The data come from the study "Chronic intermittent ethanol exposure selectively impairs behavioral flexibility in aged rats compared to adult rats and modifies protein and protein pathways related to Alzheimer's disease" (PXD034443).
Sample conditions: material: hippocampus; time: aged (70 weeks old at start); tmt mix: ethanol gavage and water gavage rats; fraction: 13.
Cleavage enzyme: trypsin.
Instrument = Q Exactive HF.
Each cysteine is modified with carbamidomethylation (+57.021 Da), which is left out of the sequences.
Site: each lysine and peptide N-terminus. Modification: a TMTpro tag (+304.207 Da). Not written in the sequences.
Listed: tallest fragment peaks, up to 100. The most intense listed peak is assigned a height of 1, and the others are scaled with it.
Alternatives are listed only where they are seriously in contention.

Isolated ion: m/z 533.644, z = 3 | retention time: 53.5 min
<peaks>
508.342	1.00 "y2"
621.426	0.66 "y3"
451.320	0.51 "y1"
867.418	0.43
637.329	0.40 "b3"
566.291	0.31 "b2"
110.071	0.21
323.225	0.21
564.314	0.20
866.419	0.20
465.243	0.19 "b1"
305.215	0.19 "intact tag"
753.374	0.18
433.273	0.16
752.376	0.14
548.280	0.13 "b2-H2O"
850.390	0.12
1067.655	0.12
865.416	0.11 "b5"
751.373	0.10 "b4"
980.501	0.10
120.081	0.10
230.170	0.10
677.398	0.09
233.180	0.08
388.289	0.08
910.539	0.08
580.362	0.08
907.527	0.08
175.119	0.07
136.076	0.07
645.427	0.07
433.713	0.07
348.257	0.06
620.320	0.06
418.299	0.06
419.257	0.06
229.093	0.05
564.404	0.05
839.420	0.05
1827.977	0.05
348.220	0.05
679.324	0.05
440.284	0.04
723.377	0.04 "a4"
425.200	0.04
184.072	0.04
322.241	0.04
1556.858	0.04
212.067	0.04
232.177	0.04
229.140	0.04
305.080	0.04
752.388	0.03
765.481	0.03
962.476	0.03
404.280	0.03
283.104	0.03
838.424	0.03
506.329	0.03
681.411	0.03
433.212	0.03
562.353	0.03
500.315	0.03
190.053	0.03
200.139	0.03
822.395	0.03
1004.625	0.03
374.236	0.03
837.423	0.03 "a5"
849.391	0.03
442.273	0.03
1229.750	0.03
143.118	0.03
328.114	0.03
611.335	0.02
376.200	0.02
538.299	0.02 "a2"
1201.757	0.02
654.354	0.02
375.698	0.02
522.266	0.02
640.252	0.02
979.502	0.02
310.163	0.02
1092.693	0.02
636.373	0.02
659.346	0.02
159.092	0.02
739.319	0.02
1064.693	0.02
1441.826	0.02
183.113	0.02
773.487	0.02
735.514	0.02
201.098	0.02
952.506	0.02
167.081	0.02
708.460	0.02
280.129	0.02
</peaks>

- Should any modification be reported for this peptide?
  No, none.

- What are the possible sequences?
  CTANNLLGK
Est. probability: 99%

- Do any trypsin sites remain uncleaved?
  No missed cleavages.

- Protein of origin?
  Neural cell adhesion molecule L1-like protein (Chl1, M0RC17), residues 325 to 333 (other genes whose proteins hold it: 1).

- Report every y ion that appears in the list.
  y1, y2 and y3.

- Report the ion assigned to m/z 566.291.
  The signal at m/z 566.291 is annotated b2: the first 2 residues (CT), charge 1+.